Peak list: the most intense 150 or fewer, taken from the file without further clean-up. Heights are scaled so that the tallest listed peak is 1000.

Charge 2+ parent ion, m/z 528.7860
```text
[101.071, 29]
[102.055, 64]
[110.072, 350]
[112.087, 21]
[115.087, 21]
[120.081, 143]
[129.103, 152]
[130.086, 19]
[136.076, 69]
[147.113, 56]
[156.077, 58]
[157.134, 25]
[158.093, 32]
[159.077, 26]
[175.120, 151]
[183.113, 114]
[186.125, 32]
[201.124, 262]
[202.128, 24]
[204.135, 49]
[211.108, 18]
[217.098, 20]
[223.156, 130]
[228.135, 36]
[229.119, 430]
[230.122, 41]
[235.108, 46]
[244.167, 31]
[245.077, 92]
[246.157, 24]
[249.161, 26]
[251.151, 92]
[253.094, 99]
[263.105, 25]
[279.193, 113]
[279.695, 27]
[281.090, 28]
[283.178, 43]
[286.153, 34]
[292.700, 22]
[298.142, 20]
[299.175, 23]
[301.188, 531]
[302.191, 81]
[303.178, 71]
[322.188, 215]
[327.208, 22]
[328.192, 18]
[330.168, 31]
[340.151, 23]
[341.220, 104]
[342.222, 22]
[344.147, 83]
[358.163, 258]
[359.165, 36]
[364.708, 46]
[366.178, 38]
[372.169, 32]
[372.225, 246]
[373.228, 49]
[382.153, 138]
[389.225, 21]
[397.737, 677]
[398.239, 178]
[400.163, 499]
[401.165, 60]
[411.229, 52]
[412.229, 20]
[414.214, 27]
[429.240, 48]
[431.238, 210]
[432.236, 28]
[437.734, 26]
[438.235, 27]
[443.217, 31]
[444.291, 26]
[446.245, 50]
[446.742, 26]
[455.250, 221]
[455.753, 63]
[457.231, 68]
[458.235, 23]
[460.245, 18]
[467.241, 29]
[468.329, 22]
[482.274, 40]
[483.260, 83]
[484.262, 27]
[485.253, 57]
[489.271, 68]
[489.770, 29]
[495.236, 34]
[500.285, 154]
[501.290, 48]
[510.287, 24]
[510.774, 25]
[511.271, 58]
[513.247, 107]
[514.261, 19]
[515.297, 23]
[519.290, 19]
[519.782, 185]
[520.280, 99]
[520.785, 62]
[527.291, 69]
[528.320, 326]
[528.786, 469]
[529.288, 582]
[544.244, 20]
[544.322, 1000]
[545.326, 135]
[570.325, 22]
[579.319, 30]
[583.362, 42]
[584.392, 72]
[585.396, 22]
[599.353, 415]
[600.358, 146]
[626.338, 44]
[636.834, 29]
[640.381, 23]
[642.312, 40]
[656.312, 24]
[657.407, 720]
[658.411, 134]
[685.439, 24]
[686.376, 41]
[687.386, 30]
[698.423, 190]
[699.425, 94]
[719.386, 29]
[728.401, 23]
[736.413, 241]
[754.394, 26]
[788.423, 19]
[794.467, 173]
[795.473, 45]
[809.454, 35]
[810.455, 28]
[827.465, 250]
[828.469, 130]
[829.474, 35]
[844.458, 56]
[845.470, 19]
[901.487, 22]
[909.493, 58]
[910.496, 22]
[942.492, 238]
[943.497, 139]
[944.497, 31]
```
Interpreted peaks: {"544.322": "y_4", "657.407": "y_5", "397.737": "y_6 2+", "529.288": "parent 2+ iso1", "400.163": "b_3", "528.786": "parent 2+", "110.072": "imm(H)", "455.250": "y_7 2+", "431.238": "y_3", "519.782": "parent-H2O 2+", "398.239": "y_6 2+ iso1", "794.467": "y_6", "175.120": "y_1", "120.081": "imm(F)", "382.153": "b_3-H2O", "545.326": "y_4 iso1", "658.411": "y_5 iso1", "223.156": "internal HI-CO", "513.247": "b_4", "253.094": "internal DH", "520.280": "parent-H2O 2+ iso1", "251.151": "internal HI", "303.178": "y_2", "455.753": "y_7 2+ iso1", "520.785": "parent-H2O 2+ iso2", "401.165": "b_3 iso1", "909.493": "y_7", "485.253": "a_4", "446.245": "y_7-H2O 2+", "235.108": "a_2", "795.473": "y_6 iso1", "626.338": "b_5", "366.178": "internal DHI", "286.153": "y_2-NH3", "495.236": "b_4-H2O", "158.093": "y_1-NH3", "372.169": "a_3", "101.071": "imm(Q)", "414.214": "y_3-NH3", "754.394": "b_6", "263.105": "b_2", "640.381": "y_5-NH3", "910.496": "y_7 iso1", "389.225": "y_6-NH3 2+", "112.087": "imm(R-NH3)"}
Sequence: FDHILQQR
Confidence: confident
Not ruled out: none close
Modified residues: none; Calculated mass: 1055.5512 Da; Precursor error: +5.9 ppm; Intensity explained: 49%; Cleavages seen: 7 of 7; Protein: Ribonuclease J (rnj, Q72DQ3); Protein positions: 56-63; Residues whose order the peaks leave open: none
Probably co-isolated: LDEVVQAPGK/2 at m/z 528.29, with y_1 147.113, y_2 204.135, b_2 229.119, y_3 301.188, b_3 358.163, y_4 372.225, b_4 457.231, y_5 500.285, y_6 599.353, y_7 698.423, y_8 827.465, y_9 942.492

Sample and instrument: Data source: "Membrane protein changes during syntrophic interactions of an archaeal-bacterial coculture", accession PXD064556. The study covers Nitratidesulfovibrio vulgaris str. Hildenborough and Methanococcus maripaludis S2. Conditions of this sample: material: whole cells; medium: CCMA medium, anaerobic, 37 °C; time: stationary phase. Enzyme: trypsin. Instrument and fragmentation method: Orbitrap Exploris 480, HCD.